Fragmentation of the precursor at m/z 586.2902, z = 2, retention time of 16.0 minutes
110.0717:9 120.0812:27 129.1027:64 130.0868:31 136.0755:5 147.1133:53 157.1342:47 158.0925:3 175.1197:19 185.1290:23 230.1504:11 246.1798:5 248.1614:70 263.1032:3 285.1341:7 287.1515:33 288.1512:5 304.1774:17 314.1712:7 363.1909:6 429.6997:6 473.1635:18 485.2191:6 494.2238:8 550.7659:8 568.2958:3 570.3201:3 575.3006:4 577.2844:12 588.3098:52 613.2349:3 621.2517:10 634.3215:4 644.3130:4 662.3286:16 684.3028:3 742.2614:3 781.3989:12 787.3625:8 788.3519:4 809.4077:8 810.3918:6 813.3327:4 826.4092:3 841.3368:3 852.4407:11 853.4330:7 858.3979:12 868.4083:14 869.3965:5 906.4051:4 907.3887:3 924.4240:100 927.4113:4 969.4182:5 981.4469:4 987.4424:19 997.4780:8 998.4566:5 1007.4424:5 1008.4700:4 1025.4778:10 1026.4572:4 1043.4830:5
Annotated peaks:
ion	m/z
y1	147.1133
y2	248.1614
y3	363.1909
y8	868.4083
b2	304.1774
b5	575.3006
b5²⁺	288.1512
b6	662.3286
b8	924.4240
b9	1025.4778
y1-H2O	129.1027
y1-NH3	130.0868
y2-H2O	230.1504
b2-NH3	287.1515
b6-H2O	644.3130
b8-H2O	906.4051
b8-NH3	907.3887
a9	997.4780
precursor-H2O²⁺	577.2844
int. FD	263.1032
int. PSSSFD	621.2517
imm(F)	120.0812
ID: FRPSSSFDTK
Estimated confidence: 99%
Mods: none
Molecular formula: C52H78N14O17
Theoretical neutral mass: 1170.5669 Da
Precursor mass error: -0.9 ppm
Intensity explained: 57%
Bond coverage: 6 of 9
Precursor neutral mass: 1170.566 Da
Order not shown by the fragments: F1-R2, P3-S5

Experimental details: The digest was prepared with trypsin. Ion dissociation was performed by HCD.